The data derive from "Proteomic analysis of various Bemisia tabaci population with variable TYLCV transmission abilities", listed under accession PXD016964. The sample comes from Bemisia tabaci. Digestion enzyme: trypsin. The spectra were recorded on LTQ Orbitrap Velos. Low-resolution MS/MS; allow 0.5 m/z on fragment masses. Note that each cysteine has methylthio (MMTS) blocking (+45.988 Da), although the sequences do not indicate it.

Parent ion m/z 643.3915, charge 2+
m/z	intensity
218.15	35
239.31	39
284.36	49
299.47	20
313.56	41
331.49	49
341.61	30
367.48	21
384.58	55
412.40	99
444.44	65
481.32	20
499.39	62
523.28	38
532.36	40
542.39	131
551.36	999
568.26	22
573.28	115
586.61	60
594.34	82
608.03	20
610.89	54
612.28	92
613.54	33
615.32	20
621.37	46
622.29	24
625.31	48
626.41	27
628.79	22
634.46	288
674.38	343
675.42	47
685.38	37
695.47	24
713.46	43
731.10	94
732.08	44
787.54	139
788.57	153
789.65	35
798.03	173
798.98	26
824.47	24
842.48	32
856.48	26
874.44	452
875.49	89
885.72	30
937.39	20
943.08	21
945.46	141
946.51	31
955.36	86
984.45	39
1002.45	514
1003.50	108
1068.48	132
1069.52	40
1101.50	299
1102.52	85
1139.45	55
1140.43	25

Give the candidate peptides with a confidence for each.
AIVGASLTEILAK [99%]

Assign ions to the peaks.
218.15 y2
412.40 b5
444.44 y4
481.32 b6-H2O
499.39 b6
542.39 y11-H2O²⁺
551.36 y11²⁺
573.28 y5
594.34 b7-H2O
612.28 b7
634.46 prec-H2O²⁺
674.38 y6
675.42 y6 isotope
685.38 a8
695.47 b8-H2O
713.46 b8
787.54 y7
824.47 b9-H2O
842.48 b9
856.48 y8-H2O
874.44 y8
875.49 y8 isotope
937.39 b10-H2O
945.46 y9
946.51 y9 isotope
955.36 b10
984.45 y10-H2O
1002.45 y10
1003.50 y10 isotope
1068.48 b11
1069.52 b11 isotope
1101.50 y11
1102.52 y11 isotope
1139.45 b12
1140.43 b12 isotope

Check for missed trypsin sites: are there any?
No missed sites.

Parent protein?
Large ribosomal subunit protein eL24 (BEMITA_LOCUS5926, A0A9P0F3P3), residues 81 to 93.